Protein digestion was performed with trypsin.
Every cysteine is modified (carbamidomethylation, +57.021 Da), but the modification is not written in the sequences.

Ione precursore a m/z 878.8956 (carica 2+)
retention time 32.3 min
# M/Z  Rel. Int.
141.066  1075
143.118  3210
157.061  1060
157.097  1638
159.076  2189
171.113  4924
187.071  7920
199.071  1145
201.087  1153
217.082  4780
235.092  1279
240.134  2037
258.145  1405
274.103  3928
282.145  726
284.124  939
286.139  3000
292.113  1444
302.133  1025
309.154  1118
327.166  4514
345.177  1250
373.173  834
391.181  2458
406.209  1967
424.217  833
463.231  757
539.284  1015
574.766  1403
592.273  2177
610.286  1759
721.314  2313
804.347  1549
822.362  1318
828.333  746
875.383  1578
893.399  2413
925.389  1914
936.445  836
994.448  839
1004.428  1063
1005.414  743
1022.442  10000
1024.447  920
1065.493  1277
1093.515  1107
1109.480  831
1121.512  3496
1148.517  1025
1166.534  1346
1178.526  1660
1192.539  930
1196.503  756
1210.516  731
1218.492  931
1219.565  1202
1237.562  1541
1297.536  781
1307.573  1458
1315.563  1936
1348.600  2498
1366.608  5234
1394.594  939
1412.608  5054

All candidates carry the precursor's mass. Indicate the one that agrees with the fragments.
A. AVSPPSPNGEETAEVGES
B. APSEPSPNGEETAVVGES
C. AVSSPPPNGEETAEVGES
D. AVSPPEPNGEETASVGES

AVSSPPPNGEETAEVGES, candidate C.

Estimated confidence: 99%
Fragment ions: a(2) (143.118); internal-VG (157.097); internal-GE-28 (159.076); b(2) (171.113); internal-GE (187.071); internal-AE (201.087); y(2)-18 (217.082); y(2) (235.092); b(3)-18 (240.134); b(3) (258.145); y(3)-18 (274.103); internal-SPP (282.145); internal-ETA-18 (284.124); internal-EVG (286.139); y(3) (292.113); internal-ETA (302.133); internal-PPN (309.154); b(4)-18 (327.166); b(4) (345.177); y(4)-18 (373.173); y(4) (391.181); internal-PPPN (406.209); b(5)-18 (424.217); internal-PPPNG (463.231); b(6) (539.284); internal-PPPNGE (592.273); b(10) (936.445); b(11) (1065.493); b(12)-18 (1148.517); b(12) (1166.534); y(12) (1218.492); b(13)-18 (1219.565); b(13) (1237.562); y(13)-18 (1297.536); y(13) (1315.563); b(14)-18 (1348.600); b(14) (1366.608); y(14)-18 (1394.594); y(14) (1412.608)